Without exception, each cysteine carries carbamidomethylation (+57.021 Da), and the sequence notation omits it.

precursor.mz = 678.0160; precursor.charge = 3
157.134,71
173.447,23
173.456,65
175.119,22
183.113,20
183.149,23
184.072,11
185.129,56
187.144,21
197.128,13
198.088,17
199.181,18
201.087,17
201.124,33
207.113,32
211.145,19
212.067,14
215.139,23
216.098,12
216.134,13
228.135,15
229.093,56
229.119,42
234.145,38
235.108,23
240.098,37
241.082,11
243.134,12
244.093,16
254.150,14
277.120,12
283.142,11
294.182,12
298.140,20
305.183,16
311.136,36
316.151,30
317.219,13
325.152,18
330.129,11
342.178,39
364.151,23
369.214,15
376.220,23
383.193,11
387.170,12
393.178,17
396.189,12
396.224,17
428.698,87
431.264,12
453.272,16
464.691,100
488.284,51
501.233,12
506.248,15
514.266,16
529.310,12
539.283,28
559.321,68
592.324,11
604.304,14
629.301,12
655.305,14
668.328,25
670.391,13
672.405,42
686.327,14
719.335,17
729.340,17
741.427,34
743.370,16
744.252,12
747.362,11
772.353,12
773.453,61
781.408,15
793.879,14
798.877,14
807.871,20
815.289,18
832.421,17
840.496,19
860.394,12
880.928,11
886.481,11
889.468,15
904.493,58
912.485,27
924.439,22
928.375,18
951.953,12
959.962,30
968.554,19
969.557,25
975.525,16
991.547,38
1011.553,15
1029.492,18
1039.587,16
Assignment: LDSVENALNTAMTLAGNGIK 0.50; or LDSVENAINTAMTLAGNGIK 0.50
Interpreted peaks (best match): y6 (559.321), y8 (773.453), y9 (904.493), int(GNG) (229.093), y5 (488.284), b2 (229.119), y7 (672.405), int(GNGI) (342.178), a2 (201.124), b3 (316.151), b3-H2O (298.140), b7 (729.340), y10 (975.525), y3 (317.219), y4++ (216.134), y4 (431.264), y9-H2O (886.481)

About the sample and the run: Species sampled: Fusobacterium nucleatum subsp. nucleatum ATCC 23726. Recorded for this sample: strain: ATCC 23726; material: cells; genome: NZ_CP028109.1. Protein cleavage by trypsin. Instrument used: Orbitrap Fusion. Fragmentation used: HCD.